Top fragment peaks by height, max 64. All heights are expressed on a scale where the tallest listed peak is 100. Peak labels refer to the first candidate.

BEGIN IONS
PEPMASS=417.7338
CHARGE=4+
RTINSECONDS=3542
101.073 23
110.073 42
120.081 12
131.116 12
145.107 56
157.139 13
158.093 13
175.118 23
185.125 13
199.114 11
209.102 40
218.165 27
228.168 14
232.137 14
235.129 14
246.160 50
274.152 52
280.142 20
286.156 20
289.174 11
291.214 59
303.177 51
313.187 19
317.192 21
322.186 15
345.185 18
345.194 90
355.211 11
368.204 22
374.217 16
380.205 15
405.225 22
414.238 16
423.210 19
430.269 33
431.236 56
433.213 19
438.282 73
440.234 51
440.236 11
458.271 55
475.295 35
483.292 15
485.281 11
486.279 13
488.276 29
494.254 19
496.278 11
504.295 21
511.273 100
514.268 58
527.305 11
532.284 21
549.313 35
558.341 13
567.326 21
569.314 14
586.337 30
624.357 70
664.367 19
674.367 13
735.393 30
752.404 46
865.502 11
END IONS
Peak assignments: y1 at 175.118, y2 at 232.137, y3 at 303.177, y4 at 440.236, y5 at 511.273, y6 at 624.357, y7 at 752.404, y8 at 865.502, y8^3+ at 289.174, b1 at 246.160, b2 at 374.217, b3 at 431.236, b4 at 532.284, y1-NH3 at 158.093, y3-NH3 at 286.156, y4-NH3 at 423.210, y5-NH3 at 494.254, y7-NH3 at 735.393, y7-NH3^2+ at 368.204, b4-H2O at 514.268, b12-H2O^2+ at 674.367, a1 at 218.165, int AH at 209.102, int AHA at 280.142, int AIQ at 313.187, int IAH at 322.186, int TAIQ at 414.238, H immonium at 110.073
Candidates:
  [iTRAQ4plex]-TQGTVTAIQIAHAGR (secure, 99%)
PTMs: an iTRAQ 4-plex tag on the N-terminus; Chemical formula: C68[13C]3H122N23[15N]O22; Share of listed intensity explained: 47%; Cleavages seen: 12 of 14; Protein match: NADH:flavin oxidoreductase/NADH oxidase (DN052_14770, A0A2W1KKF6); Precursor neutral mass: 1666.906 Da; Residues the ladder does not order: V5-A7

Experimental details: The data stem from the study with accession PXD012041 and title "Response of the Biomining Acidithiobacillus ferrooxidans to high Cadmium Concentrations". The sample is from Acidithiobacillus ferrooxidans ATCC 53993. The protease used was trypsin. Acquired on TripleTOF 5600.